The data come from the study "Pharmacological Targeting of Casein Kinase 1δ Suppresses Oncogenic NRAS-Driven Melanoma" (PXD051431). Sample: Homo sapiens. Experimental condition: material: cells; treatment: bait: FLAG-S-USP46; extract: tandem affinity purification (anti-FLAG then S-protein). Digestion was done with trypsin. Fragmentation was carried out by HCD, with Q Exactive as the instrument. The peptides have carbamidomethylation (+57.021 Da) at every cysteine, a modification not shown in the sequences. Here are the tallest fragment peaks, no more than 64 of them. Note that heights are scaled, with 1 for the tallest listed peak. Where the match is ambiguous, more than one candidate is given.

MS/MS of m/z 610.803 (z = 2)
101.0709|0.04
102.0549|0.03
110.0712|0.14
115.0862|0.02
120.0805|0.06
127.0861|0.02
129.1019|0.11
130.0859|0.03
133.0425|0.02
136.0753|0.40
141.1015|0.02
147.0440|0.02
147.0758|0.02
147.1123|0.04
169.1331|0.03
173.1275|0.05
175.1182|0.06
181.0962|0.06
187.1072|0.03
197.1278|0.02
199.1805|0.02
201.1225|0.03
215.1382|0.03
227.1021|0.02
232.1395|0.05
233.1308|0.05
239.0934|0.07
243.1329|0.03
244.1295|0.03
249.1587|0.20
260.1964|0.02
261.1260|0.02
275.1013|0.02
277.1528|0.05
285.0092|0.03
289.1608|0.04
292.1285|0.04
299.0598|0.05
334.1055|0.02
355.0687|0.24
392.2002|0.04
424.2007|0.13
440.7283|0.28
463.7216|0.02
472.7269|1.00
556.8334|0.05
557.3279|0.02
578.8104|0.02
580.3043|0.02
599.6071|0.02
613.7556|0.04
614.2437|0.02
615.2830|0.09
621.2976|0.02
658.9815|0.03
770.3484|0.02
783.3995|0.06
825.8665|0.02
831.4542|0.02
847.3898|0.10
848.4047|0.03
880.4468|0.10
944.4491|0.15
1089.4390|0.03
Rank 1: YLPPEM(+15.99)IEGR
Est. probability: 98%
Bonds covered: 5 of 9 | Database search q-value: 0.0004 | Precursor neutral mass: 1219.591 Da | Order taken from the database: Y1-L2, P4-E5, M6-E8
Matched peaks:
| m/z | ion |
|---|---|
| 472.7269 | y(8)^2+ |
| 136.0753 | immonium Y |
| 440.7283 | y(8)-CH4SO^2+ |
| 249.1587 | a(2) |
| 944.4491 | y(8) |
| 424.2007 | y(7)^2+ |
| 847.3898 | y(7) |
| 880.4468 | y(8)-CH4SO |
| 783.3995 | y(7)-CH4SO |
| 175.1182 | y(1) |
| 277.1528 | b(2) |
| 232.1395 | y(2) |
| 233.1308 | internal M(+15.99)I-CO |
| 392.2002 | y(7)-CH4SO^2+ |
| 102.0549 | immonium E |
| 243.1329 | internal IE |
| 215.1382 | internal IE-CO |
| 621.2976 | y(5) |
| 227.1021 | internal PE |
| 463.7216 | y(8)-H2O^2+ |
| 261.1260 | internal M(+15.99)I |